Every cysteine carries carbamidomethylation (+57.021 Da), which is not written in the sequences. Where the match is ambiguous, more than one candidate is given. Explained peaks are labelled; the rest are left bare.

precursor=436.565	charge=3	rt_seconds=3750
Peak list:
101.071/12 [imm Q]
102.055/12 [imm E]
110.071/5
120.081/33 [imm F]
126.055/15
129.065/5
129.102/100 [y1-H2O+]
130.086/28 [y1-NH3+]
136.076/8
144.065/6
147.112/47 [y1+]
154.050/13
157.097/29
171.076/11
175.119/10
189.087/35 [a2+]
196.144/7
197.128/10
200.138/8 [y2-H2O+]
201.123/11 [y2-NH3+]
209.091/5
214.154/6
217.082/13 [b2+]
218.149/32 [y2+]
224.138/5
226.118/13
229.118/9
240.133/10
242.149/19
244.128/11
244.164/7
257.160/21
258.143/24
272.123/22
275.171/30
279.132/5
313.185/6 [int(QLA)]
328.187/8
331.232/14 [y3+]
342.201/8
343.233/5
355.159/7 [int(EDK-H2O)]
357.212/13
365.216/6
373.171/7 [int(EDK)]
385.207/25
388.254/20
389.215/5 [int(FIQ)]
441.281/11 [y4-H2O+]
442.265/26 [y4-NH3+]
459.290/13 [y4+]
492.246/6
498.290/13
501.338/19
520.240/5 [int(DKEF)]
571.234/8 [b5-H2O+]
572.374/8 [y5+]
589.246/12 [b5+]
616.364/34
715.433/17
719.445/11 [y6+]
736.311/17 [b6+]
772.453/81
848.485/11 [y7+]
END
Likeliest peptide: SEDKEFIQLAK
Probability: 0.99
Next best: -
Modifications: none | Molecular formula: C58H94N14O20 | Calculated mass: 1306.6769 Da | Explained intensity: 47% | Bonds covered: 8 of 10 | Protein: SLC13A2_3_5 (MEDL_1255, A0A8S3PP97) | Taxon: Mytilus edulis | Precursor neutral mass: 1306.673 Da | Order not fixed by the main ion series: S1-E2, D3-K4

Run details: Source organism: Mytilus edulis. Digested with trypsin. What were the spectra measured on? Q Exactive.